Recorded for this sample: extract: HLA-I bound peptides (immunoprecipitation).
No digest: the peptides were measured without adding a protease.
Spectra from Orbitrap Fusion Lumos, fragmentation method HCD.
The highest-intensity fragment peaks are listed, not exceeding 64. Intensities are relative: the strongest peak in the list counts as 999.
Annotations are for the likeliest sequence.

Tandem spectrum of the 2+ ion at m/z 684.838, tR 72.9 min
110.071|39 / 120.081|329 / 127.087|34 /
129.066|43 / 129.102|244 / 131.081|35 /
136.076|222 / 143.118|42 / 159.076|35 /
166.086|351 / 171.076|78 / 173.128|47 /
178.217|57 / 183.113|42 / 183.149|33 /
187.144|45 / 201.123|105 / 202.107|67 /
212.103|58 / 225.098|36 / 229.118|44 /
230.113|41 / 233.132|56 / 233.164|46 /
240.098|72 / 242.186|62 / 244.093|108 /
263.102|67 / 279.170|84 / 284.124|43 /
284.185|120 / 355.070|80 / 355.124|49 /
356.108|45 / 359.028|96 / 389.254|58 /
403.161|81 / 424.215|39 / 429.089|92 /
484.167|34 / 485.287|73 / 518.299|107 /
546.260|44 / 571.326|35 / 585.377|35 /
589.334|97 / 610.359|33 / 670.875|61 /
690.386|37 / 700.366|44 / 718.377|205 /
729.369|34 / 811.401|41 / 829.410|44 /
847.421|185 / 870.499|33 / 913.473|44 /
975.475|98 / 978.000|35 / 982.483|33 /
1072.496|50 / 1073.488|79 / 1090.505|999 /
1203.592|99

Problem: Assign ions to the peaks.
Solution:
| m/z | ion |
|---|---|
| 166.09 | y(1) |
| 279.17 | y(2) |
| 242.19 | b(2) |
| 389.25 | b(3) |
| 518.30 | b(4) |
| 589.33 | b(5) |
| 718.38 | b(6) |
| 847.42 | b(7) |
| 424.22 | b(7)(2+) |
| 975.48 | b(8) |
| 1090.51 | b(9) |
| 1203.59 | b(10) |
| 571.33 | b(5)-H2O |
| 700.37 | b(6)-H2O |
| 829.41 | b(7)-H2O |
| 1072.50 | b(9)-H2O |
| 1073.49 | b(9)-NH3 |
| 690.39 | a(6) |
| 201.12 | int(DL-CO) |
| 229.12 | int(DL) |
| 244.09 | int(QD) |
| 120.08 | Imm-F |

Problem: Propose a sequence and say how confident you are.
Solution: KLFEAEEQDLF
Posterior probability: 99%
Not ruled out: -

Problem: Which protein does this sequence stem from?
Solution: EH domain-containing protein 3 (EHD3, Q9NZN3), residues 269 to 279; it is shared, with other genes numbering 1.

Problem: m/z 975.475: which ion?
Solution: Ion: b(8). m/z: 975.475. Corresponds to the first 8 residues (KLFEAEEQ), charge 1+.

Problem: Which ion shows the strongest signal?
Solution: m/z 1090.505: b(9), the first 9 residues (KLFEAEEQD), charge 1+.

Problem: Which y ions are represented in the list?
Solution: y1 and y2.